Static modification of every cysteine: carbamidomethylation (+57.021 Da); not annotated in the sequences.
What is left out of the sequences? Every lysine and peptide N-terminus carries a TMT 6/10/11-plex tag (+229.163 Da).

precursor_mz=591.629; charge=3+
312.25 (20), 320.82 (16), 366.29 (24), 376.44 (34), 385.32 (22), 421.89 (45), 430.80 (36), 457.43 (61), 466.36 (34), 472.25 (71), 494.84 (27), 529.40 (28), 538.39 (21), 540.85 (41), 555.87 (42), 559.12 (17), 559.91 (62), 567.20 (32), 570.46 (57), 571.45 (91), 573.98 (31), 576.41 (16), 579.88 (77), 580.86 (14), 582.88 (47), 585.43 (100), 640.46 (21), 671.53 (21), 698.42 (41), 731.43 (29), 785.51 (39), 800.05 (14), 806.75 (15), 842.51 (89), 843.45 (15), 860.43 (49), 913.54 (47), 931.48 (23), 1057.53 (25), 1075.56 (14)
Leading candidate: NLNCEAGSLLCHR
Posterior probability: 99%
PTMs: only the fixed ones
Chemical formula: C69[13C]4H122N23[15N]O23S2
Calculated mass: 1771.8661 Da
Share of listed intensity explained: 59%
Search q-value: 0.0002
Organism: Homo sapiens
Measured neutral mass: 1771.865 Da
Assigned peaks:
312.25 20 y2+
320.82 16 unknown
366.29 24 b4++
376.44 34 unknown
385.32 22 unknown
421.89 45 y7++
430.80 36 unknown
457.43 61 y8++ or b2+
466.36 34 b6++
472.25 71 y3+
494.84 27 b7++
529.40 28 b8-H2O++
538.39 21 b8++
540.85 41 unknown
555.87 42 unknown
559.12 17 unknown
559.91 62 unknown
567.20 32 unknown
570.46 57 unknown
571.45 91 b3+
573.98 31 unknown
576.41 16 unknown
579.88 77 unknown
580.86 14 unknown
582.88 47 unknown
585.43 100 y4+
640.46 21 unknown
671.53 21 unknown
698.42 41 y5+
731.43 29 b4+ or b11++
785.51 39 y6+
800.05 14 b12++
806.75 15 unknown
842.51 89 y7+
843.45 15 unknown
860.43 49 b5+
913.54 47 y8+
931.48 23 b6+
1057.53 25 b8-H2O+
1075.56 14 b8+

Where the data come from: Taxon: Homo sapiens. The protease here was trypsin. Spectra were acquired by CID fragmentation; the instrument was Orbitrap Fusion Lumos. Fragment tolerance: 0.5 m/z.